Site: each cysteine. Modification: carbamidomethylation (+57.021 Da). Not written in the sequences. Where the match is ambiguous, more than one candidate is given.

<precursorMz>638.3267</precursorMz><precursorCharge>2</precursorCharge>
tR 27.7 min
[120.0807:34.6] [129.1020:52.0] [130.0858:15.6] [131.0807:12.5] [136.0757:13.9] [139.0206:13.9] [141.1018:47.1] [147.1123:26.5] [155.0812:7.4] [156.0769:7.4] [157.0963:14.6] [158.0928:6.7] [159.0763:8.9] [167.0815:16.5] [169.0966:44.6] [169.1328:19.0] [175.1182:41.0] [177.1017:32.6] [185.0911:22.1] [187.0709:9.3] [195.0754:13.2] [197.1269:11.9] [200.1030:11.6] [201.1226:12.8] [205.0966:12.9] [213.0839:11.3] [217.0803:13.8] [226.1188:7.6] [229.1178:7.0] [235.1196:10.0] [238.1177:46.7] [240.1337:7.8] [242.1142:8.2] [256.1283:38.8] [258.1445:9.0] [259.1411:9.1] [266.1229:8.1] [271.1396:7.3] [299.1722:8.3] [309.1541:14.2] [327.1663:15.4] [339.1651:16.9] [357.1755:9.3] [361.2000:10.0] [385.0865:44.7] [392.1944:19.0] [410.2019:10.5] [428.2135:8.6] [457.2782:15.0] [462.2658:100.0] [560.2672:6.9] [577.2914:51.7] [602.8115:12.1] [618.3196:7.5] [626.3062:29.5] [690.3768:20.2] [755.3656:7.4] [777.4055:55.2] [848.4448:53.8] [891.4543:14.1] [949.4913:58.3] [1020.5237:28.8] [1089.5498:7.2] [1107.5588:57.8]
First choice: APSATASLN(deam)SVTR
Reliability: high, 99%
Competing matches: none close
PTMs: deamidation on N9 | Elemental formula: C52H90N16O21 | Calculated mass: 1274.6466 Da | Error: -6.1 ppm | Share of listed intensity explained: 62% | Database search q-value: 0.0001 | Protein match: DnaJ homolog subfamily C member 21 (Dnajc21, E9Q8D0) | Position in protein: 510-522 | Order not shown by the fragments: S10-T12
Peak assignments: 462.2658 y4; 949.4913 y9; 1107.5588 y11; 777.4055 y7; 848.4448 y8; 577.2914 y5; 141.1018 a2; 238.1177 b3-H2O; 169.0966 b2; 175.1182 y1; 256.1283 b3; 1020.5237 y10; 185.0911 int. PS; 690.3768 y6; 167.0815 int. PS-H2O; 327.1663 b4; 157.0963 int. PS-CO; 309.1541 b4-H2O; 201.1226 int. SL; 131.0807 int. SA-CO; 602.8115 y12²⁺; 410.2019 b5-H2O; 357.1755 int. PSAT; 259.1411 y2-NH3; 159.0763 int. SA; 428.2135 b5; 299.1722 a4; 1089.5498 y11-H2O; 229.1178 int. LN(deam); 560.2672 y5-NH3; 158.0928 y1-NH3

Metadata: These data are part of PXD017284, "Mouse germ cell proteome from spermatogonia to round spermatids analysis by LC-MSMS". Derived from Mus musculus. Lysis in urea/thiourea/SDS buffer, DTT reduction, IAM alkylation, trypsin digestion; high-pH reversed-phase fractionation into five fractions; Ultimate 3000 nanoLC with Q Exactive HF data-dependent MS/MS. Recorded for this sample: material: male germ cells; fraction: fraction 1. Cleavage enzyme: trypsin. The peptide ions were fragmented by HCD; the mass spectrometer was Q Exactive HF.